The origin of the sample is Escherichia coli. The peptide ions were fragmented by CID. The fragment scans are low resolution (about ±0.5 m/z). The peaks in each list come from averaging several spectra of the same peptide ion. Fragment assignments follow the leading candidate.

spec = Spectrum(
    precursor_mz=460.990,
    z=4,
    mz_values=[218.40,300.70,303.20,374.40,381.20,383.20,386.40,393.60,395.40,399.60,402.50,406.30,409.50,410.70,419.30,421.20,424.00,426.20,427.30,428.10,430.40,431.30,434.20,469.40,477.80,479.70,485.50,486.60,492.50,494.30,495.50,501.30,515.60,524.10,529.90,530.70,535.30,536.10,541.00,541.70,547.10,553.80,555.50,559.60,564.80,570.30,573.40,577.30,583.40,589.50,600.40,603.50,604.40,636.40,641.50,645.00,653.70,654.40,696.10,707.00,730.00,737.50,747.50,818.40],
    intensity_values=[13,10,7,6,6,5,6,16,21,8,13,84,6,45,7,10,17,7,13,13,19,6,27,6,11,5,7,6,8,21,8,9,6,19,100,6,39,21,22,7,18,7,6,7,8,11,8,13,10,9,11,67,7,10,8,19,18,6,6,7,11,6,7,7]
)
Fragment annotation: b8 2+ = 395.40; y12 3+ = 421.20; y4 = 434.20; b10 2+ = 494.30; b5 = 524.10; b11 2+ = 529.90; y5 = 535.30; b12 2+ = 603.50; y6 = 636.40; b13-H2O 2+ = 645.00
Peptide call: LAHAMGAHVVAFTTSEAK - confident
Residues the ladder does not order: L1-M5, A7-H8, S15-K18